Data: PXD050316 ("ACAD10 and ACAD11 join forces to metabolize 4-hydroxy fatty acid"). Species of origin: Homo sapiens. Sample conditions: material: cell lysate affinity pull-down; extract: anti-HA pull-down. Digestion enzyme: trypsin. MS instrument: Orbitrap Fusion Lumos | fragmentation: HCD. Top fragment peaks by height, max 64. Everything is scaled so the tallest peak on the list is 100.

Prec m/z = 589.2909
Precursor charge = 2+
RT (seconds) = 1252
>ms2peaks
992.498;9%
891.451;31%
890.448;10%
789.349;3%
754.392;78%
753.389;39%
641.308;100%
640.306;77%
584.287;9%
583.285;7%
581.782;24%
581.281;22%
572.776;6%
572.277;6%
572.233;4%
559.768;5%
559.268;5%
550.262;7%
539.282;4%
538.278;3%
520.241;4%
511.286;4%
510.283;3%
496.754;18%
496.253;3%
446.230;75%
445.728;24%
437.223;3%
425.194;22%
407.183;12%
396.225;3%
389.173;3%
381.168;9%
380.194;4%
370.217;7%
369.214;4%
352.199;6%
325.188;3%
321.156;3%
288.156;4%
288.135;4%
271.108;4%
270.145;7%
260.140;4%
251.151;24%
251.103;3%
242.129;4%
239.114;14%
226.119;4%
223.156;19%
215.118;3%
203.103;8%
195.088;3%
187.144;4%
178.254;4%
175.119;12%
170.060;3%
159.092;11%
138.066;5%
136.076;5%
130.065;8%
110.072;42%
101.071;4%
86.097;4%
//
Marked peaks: y1 at 175.12, y5 at 583.29, y6 at 640.31, y7 at 753.39, y8 at 890.45, y8 2+ at 445.73, y9 2+ at 496.25, b2 at 288.14, b3 at 425.19, b4 at 538.28, y2-NH3 at 321.16, b3-H2O at 407.18, a2 at 260.14, a4 at 510.28, int THL at 352.20, imm(L/I) at 86.10, imm(H) at 110.07, imm(Y) at 136.08, imm(W) at 159.09
Putative peptide: WTHLGGSTYR (0.99)
PTMs: none
Elemental formula: C53H76N16O15
Intensity explained: 34%
Bond coverage: 6 of 9
Protein: Acyl-CoA dehydrogenase family member 10 (ACAD10, Q6JQN1)
Position in protein: 34-43
Organism: Homo sapiens
Order not fixed by the main ion series: G6-Y9